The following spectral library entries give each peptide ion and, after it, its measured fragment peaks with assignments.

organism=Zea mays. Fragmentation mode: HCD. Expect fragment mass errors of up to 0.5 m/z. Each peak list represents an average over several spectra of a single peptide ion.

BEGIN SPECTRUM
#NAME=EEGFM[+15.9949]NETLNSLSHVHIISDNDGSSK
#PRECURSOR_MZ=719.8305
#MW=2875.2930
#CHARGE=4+
# m/z,intensity,Ion
110.22,0.310,Imm-H
120.15,1.000,Imm-F
129.13,0.422,y1-H2O
130.13,0.311,
136.16,0.368,
147.06,0.352,y1
169.13,0.229,
173.19,0.612,
175.15,0.265,
177.08,0.237,
183.08,0.234,
185.17,0.315,
187.12,0.290,
194.97,0.227,
199.16,0.613,
200.18,0.249,
213.04,0.244,
216.15,0.217,y2-H2O
217.16,0.248,y2-NH3
219.10,0.269,
227.01,0.469,
228.04,0.239,
231.10,0.321,a2
241.00,0.360,
244.10,0.357,
245.12,0.229,
262.06,0.277,
338.15,0.233,
344.09,0.248,
378.17,0.376,y4
415.21,0.294,
417.11,0.489,
445.11,0.378,
451.17,0.243,
514.09,0.223,
564.32,0.284,
566.21,0.220,y16(3+)
581.52,0.232,
582.52,0.280,
583.31,0.289,
587.06,0.251,y11(2+)
591.12,0.414,
592.12,0.408,
607.39,0.399,y6
608.42,0.307,
609.27,0.270,
615.17,0.273,
616.30,0.244,
617.40,0.284,
622.46,0.251,
625.21,0.264,
626.69,0.894,
642.34,0.324,
643.23,0.224,
679.24,0.292,
692.33,0.385,
693.37,0.220,
699.34,0.262,
701.39,0.231,
702.36,0.265,
703.29,0.229,
716.33,0.245,
731.09,0.387,
731.75,0.274,
748.53,0.559,y14(2+)
755.47,0.312,
768.58,0.360,
771.98,0.234,
775.44,0.256,
805.42,0.457,
806.36,0.351,
809.29,0.709,y8
810.34,0.517,
811.46,0.223,
823.37,0.230,
829.38,0.255,
836.41,0.261,
842.34,0.470,
848.52,0.646,y16(2+)
855.45,0.398,
874.45,0.271,
888.52,0.267,
896.67,0.264,
897.51,0.312,
905.63,0.879,y17(2+)
906.47,0.508,
922.40,0.659,y9
926.49,0.426,
936.42,0.437,
937.47,0.504,
938.43,0.403,
941.39,0.262,
955.28,0.238,
961.70,0.228,
962.49,0.367,
998.60,0.303,
1012.78,0.391,y19(2+)
1013.65,0.326,
1035.40,0.230,y10
1172.50,0.253,y11
END SPECTRUM
Confidence: almost certain, 99%

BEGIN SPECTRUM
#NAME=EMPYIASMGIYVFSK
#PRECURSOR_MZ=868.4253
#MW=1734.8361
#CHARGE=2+
# m/z,intensity,Ion
136.01,0.224,Imm-Y
175.13,0.219,
185.19,0.274,
233.15,1.000,a2
261.19,0.957,b2
334.24,0.067,
433.38,0.068,
445.33,0.131,
480.39,0.189,y4
589.48,0.043,
623.38,0.103,
643.46,0.237,y5
738.66,0.140,y13(2+)
813.57,0.330,y7
814.56,0.118,y7+i
944.60,0.209,y8
945.63,0.099,y8+i
1031.63,0.392,y9
1032.61,0.197,y9+i
1102.64,0.718,y10
1103.66,0.347,y10+i
1215.70,0.371,y11
1216.71,0.191,y11+i
1378.78,0.106,y12
1476.81,0.074,
END SPECTRUM
Confidence: almost certain, 99%

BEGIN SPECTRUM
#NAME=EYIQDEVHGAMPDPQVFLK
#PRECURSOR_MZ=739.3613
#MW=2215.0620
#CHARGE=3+
# m/z,intensity,Ion
129.37,0.210,
130.10,0.073,y1-NH3
135.94,0.342,Imm-Y
147.21,0.128,y1
173.14,0.195,
175.24,0.072,
185.13,0.132,
187.13,0.077,
201.18,0.096,
202.13,0.080,
213.18,0.119,
226.16,0.208,
242.18,0.100,
244.16,0.072,
245.18,0.068,
247.22,0.324,
249.19,0.066,
260.22,0.118,y2
265.14,0.573,a2
266.15,0.136,
275.14,0.105,b2-H2O
293.18,0.163,b2
294.14,0.089,
325.24,0.133,
357.34,0.079,
360.30,0.123,
366.40,0.090,y6(2+)
373.25,0.149,
394.46,0.083,
407.30,0.203,y3
438.32,0.110,
470.43,0.087,
472.38,0.208,y8(2+)
496.50,0.066,
506.45,0.110,y4
537.47,0.080,
538.31,0.096,
557.45,0.067,
571.39,0.067,
581.42,0.073,
585.51,0.136,
592.48,0.085,
609.39,0.285,
610.35,0.066,
639.20,0.078,
640.35,0.108,
644.61,0.071,
653.56,0.122,
654.49,0.067,
655.38,0.069,
666.50,0.068,
670.39,0.158,y12(2+)
671.16,0.117,
684.40,0.089,
694.61,0.091,
717.05,0.088,
720.44,0.166,
722.44,0.065,
730.73,0.072,
731.56,1.000,y6
732.52,0.293,y6+i
741.44,0.069,
760.42,0.066,b6-H2O
762.63,0.136,
779.58,0.070,
781.92,0.080,
784.75,0.076,y14(2+)
797.51,0.080,
823.54,0.070,
830.25,0.102,
841.92,0.101,y15(2+)
842.65,0.107,
846.59,0.087,y7
850.50,0.108,
851.47,0.158,
868.51,0.106,
869.68,0.081,
897.59,0.303,
898.56,0.110,
905.79,0.136,b16(2+) or y16(2+)
906.65,0.099,
943.62,0.404,y8
944.61,0.173,y8+i
952.52,0.091,
953.55,0.101,
962.74,0.209,y17(2+)
981.67,0.073,
1053.52,0.113,b9-H2O
1063.53,0.122,
1064.49,0.086,
1074.64,0.111,y9
1124.62,0.181,b10-H2O
1125.60,0.098,b10-H2O+i
1145.68,0.075,y10
1193.73,0.096,
1194.76,0.067,
1202.71,0.272,y11
1203.75,0.148,y11+i
1339.84,0.091,y12
1356.86,0.085,
END SPECTRUM
Confidence: almost certain, 99%